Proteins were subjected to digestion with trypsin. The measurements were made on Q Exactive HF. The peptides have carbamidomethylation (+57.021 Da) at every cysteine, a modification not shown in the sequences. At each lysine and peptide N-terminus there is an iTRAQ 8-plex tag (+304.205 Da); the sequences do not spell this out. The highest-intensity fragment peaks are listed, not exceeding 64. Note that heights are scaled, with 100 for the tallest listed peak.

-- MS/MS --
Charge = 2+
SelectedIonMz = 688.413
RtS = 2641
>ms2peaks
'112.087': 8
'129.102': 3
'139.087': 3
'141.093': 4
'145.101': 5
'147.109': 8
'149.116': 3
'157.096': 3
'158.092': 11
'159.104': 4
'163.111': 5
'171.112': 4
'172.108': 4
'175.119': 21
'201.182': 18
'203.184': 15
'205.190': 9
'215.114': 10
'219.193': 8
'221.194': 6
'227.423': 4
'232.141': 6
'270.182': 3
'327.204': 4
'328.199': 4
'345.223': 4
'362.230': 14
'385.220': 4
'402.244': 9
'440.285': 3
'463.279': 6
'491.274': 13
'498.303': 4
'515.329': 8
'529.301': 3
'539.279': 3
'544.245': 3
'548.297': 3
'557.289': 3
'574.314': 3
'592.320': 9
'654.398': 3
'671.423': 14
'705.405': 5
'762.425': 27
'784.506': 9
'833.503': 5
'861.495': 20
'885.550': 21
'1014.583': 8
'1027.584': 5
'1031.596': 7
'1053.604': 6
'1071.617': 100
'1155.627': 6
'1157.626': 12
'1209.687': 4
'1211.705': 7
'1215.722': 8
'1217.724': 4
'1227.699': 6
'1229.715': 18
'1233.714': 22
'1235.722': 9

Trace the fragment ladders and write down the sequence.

Charge 2+ and m/z 688.413 put the neutral mass of the precursor at 1374.811 Da.

For the y series, read from the C-terminus and start from water plus a proton (19.018):
y1 175.119: +156.101 = R
y2 232.141: +57.022 = G
y3 345.223: +113.082 = L/I
y4 402.244: +57.021 = G
y5 515.329: +113.085 = L/I
y? 671.423: +156.094 = a gap (could be R, or G + V, in either order)
y? 784.506: +113.083 = L/I
y? 885.550: +101.044 = T
y? 1014.583: +129.033 = E
From the final y ion to the full peptide (MH+): 361.24 = G with the terminal +304.21

Here is the b series, read from the N-terminus and starting from a proton (1.007):
b1 362.230: +361.223 = G with the terminal +304.21
b2 491.274: +129.044 = E
b3 592.320: +101.046 = T
b4 705.405: +113.085 = L/I
b5 762.425: +57.020 = G
b6 861.495: +99.070 = V
b8 1031.596: +170.101 = a gap (could be A + V, or G + L/I, in either order)
What is left from the last b ion to MH+ less water: 326.21 = a gap of unknown composition

The matching sequence is GETLGVIGLGR, which has a calculated mass of 1374.814 Da. Caveat: nothing in these steps tells L from I.

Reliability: very strong
Peak identities: 175.119 [y1], 232.141 [y2], 345.223 [y3], 402.244 [y4], 515.329 [y5], 671.423 [y7], 784.506 [y8], 885.550 [y9], 1014.583 [y10], 362.230 [b1], 491.274 [b2], 592.320 [b3], 705.405 [b4], 762.425 [b5], 861.495 [b6], 1031.596 [b8], 158.092 [y1-NH3], 215.114 [y2-NH3], 328.199 [y3-NH3], 385.220 [y4-NH3], 498.303 [y5-NH3], 654.398 [y7-NH3], 574.314 [b3-H2O], 463.279 [a2], 833.503 [a6], 129.102 [internal GV-CO], 157.096 [internal GV], 171.112 [internal LG], 270.182 [internal LGV], 327.204 [internal GVIG], 112.087 [immonium R-NH3]